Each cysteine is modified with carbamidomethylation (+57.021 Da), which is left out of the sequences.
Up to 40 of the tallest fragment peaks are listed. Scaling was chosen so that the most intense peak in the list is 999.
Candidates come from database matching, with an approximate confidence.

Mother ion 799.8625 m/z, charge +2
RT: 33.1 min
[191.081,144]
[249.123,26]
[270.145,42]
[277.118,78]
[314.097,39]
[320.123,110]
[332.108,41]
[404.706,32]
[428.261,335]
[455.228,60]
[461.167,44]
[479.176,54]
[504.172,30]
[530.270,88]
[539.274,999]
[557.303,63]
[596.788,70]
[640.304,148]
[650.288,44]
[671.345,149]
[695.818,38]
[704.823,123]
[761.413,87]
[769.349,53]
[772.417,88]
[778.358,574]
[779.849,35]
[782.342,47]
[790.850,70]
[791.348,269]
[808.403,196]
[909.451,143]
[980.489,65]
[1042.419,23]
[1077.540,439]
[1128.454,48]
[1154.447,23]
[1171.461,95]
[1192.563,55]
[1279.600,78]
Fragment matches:
191.081,b1
270.145,internal PAT
314.097,internal ESD-H2O
320.123,b2
332.108,internal ESD
404.706,y7++
428.261,y4
455.228,y8++
504.172,b4-H2O
530.270,y10-H2O++
539.274,y10++
557.303,y5
596.788,y11++
640.304,y12++
650.288,internal PATHNE
671.345,y6
695.818,y13-H2O++
704.823,y13++
790.850,precursor-H2O++
791.348,precursor-NH3++
808.403,y7
909.451,y8
980.489,y9
1042.419,b9
1077.540,y10
1171.461,b10
1192.563,y11
1279.600,y12
Putative peptide: (+43.01)-FESDPATHNEPGVR, probability 99%
Modified residues: carbamylation on the N-terminus; Calculated mass: 1597.7121 Da; Share of listed intensity explained: 77%; Bonds covered: 10 of 13; From protein: Septin-11 (SEPTIN11, Q9NVA2); Location: 66-79; Measured neutral mass: 1597.710 Da; Order taken from the database: P11-R14

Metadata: Sample source (organism): Homo sapiens. Recorded for this sample: strain: BT-474; material: cultured breast cancer cells; extract: full proteome, hydrophilic strong anion exchange fractionation; fraction: 13. For digestion, trypsin was used. Ions fragmented via HCD.